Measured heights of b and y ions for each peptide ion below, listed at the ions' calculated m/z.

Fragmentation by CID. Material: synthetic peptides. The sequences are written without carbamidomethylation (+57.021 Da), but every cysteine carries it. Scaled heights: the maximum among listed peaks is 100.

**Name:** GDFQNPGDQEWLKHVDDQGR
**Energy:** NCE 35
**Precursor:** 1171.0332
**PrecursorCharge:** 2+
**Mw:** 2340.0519
mass/charge,I(rel),label
360.199,17.0,y3
475.226,20.0,y4
562.226,7.0,b5
590.253,10.0,y5
659.278,2.0,b6
689.321,11.0,y6
716.300,1.0,b7
755.873,2.0,y12 2+
813.387,1.0,y13 2+
826.380,58.0,y7
831.327,9.0,b8
890.424,38.0,y15 2+
947.446,12.0,y16 2+
954.475,31.0,y8
959.385,2.0,b9
1055.467,2.0,b18 2+
1067.559,16.0,y9
1085.009,100.0,y18 2+
1088.428,6.0,b10
1253.639,16.0,y10
1274.507,4.0,b11
1382.681,5.0,y11
1387.591,12.0,b12
1510.740,31.0,y12
1515.686,5.0,b13
1625.767,2.0,y13
1682.788,3.0,y14
1751.814,7.0,b15
1779.841,10.0,y15
1866.841,12.0,b16
1981.868,15.0,b17
//

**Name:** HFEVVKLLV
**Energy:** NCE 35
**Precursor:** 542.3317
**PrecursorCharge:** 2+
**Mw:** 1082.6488
mass/charge,I(rel),label
231.170,9.0,y2
257.126,10.0,b4 2+
285.135,36.0,b2
286.213,4.0,y5 2+
344.254,3.0,y3
370.708,1.0,b6 2+
414.177,7.0,b3
427.250,35.0,b7 2+
472.349,8.0,y4
473.802,3.0,y8 2+
483.792,100.0,b8 2+
513.246,17.0,b4
571.418,8.0,y5
612.314,45.0,b5
670.486,8.0,y6
740.409,21.0,b6
799.529,34.0,y7
853.493,11.0,b7
946.597,14.0,y8
966.577,2.0,b8
//

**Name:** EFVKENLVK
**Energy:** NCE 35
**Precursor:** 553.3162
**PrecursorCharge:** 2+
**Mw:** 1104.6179
mass/charge,I(rel),label
246.181,16.7,y2
277.118,33.3,b2
365.727,16.7,y6 2+
415.261,50.0,y7 2+
473.308,33.3,y4
488.795,83.3,y8 2+
602.351,83.3,y5
730.446,100.0,y6
829.514,66.7,y7
860.451,33.3,b7
959.520,33.3,b8
//

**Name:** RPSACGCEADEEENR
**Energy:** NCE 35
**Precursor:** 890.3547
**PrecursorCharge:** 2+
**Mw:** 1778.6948
mass/charge,I(rel),label
254.161,3.0,b2
289.162,10.0,y2
412.230,1.0,b4
418.204,9.0,y3
547.247,16.0,y4
552.714,1.0,b10 2+
572.261,2.0,b5
629.282,2.0,b6
676.290,79.0,y5
681.756,2.0,b12 2+
789.313,4.0,b7
791.317,5.0,y6
803.299,1.0,b14 2+
812.304,4.0,y14 2+
862.354,20.0,y7
918.356,18.0,b8
989.393,7.0,b9
991.396,3.0,y8
1104.420,100.0,b10
1151.427,2.0,y9
1208.448,4.0,y10
1233.462,17.0,b11
1362.505,14.0,b12
1368.479,1.0,y11
1439.516,3.0,y12
1491.547,22.0,b13
1526.548,17.0,y13
1605.590,5.0,b14
1623.601,9.0,y14
//

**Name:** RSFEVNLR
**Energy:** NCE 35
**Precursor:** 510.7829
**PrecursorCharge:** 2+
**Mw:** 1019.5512
mass/charge,I(rel),label
175.119,34.9,y1
244.140,2.3,b2
288.203,7.0,y2
391.209,7.0,b3
402.246,4.7,y3
501.314,100.0,y4
520.251,37.2,b4
619.320,16.3,b5
630.357,7.0,y5
733.363,34.9,b6
777.425,18.6,y6
846.447,41.9,b7
864.457,34.9,y7
//

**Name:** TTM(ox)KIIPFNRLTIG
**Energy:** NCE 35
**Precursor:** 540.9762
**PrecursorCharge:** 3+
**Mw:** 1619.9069
mass/charge,I(rel),label
189.123,6.0,y2
203.103,3.0,b2
290.171,2.0,y3
296.162,2.0,b5 2+
352.704,18.0,b6 2+
401.231,3.0,b7 2+
403.255,2.0,y4
410.737,1.0,y7 2+
459.264,82.0,y8 2+
474.765,7.0,b8 2+
478.233,20.0,b4
515.806,20.0,y9 2+
531.786,5.0,b9 2+
559.356,3.0,y5
591.317,14.0,b5
609.837,4.0,b10 2+
636.395,3.0,y11 2+
666.379,8.0,b11 2+
673.399,13.0,y6
704.401,40.0,b6
709.913,22.0,y12 2+
716.903,100.0,b12 2+
760.437,4.0,y13 2+
773.445,27.0,b13 2+
820.468,7.0,y7
917.520,35.0,y8
//